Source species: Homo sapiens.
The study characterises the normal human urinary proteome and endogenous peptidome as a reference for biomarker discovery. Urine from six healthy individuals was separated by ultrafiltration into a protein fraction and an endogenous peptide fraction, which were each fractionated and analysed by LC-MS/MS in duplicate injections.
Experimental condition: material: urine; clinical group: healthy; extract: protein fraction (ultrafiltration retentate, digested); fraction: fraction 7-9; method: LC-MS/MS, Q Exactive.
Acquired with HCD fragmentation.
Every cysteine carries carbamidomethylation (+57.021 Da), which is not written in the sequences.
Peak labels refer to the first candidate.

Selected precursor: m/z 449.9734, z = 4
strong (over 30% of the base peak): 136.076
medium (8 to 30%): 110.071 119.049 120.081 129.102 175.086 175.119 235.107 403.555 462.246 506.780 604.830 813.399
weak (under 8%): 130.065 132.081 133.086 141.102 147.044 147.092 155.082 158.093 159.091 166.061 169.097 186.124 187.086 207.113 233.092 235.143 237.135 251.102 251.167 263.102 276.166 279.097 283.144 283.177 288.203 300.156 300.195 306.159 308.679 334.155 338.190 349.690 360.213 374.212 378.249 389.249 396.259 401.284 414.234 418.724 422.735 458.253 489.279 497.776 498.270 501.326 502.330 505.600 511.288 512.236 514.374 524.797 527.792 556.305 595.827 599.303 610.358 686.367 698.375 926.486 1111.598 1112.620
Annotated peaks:
175.119: y1
276.166: y2
462.246: y3
599.303: y4
300.156: y4++
698.375: y5
349.690: y5++
813.399: y6
926.486: y7
527.792: y8++
1111.598: y9
556.305: y9++
604.830: y10++
403.555: y10+++
686.367: y11++
279.097: b2
158.093: y1-NH3
595.827: y10-H2O++
251.102: a2
155.082: PG internal
186.124: GK internal
235.107: DF-CO internal
237.135: VH internal
263.102: DF internal
283.177: PGK internal
396.259: PGKI internal
414.234: GKID internal
511.288: PGKID internal
610.358: PGKIDV internal
110.071: imm(H)
120.081: imm(F)
136.076: imm(Y)
159.091: imm(W)
Peptide: YDFYPGKIDVHWTR - very strong
PTMs: none
Molecular formula: C86H117N21O22
Precursor mass error: -2.1 ppm
Explained intensity: 66%
Residues whose order the peaks leave open: Y1-D2